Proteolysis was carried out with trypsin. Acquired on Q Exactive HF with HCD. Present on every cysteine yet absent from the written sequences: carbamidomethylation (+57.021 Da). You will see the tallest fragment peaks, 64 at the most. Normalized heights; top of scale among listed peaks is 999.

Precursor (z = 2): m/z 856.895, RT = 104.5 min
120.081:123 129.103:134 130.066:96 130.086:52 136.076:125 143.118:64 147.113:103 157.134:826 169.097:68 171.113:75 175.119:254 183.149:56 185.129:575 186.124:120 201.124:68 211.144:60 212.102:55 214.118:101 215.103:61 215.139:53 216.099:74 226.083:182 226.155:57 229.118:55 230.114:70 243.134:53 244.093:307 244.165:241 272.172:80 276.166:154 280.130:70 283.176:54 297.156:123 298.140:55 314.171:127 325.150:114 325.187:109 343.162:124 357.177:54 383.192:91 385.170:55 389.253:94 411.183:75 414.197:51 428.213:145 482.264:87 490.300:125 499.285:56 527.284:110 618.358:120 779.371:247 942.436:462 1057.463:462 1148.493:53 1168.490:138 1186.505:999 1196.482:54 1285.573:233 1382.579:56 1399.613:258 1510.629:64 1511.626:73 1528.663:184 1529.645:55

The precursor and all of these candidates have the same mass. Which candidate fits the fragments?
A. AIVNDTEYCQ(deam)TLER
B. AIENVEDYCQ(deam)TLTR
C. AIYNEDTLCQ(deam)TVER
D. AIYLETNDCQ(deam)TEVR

B
Matched b and y ion counts: 3 for A, 15 for B, 3 for C and 3 for D.

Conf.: 98%
Annotation:
y1 175.12
y2 276.17
y3 389.25
y4 490.30
y6 779.37
y7 942.44
y8 1057.46
y9 1186.51
y10 1285.57
y11 1399.61
y12 1528.66
b2 185.13
b3 314.17
b4 428.21
b5 527.28
y9-H2O 1168.49
y11-NH3 1382.58
y12-NH3 1511.63
b4-NH3 411.18
a2 157.13
a5 499.29
int NV-CO 186.12
int VE-CO 201.12
int NV 214.12
int TL 215.14
int EN-CO 216.10
int EN-H2O 226.08
int VE 229.12
int IE 243.13
int EN 244.09
int ENV-H2O 325.15
int ENV 343.16
int IEN 357.18
immonium Y 136.08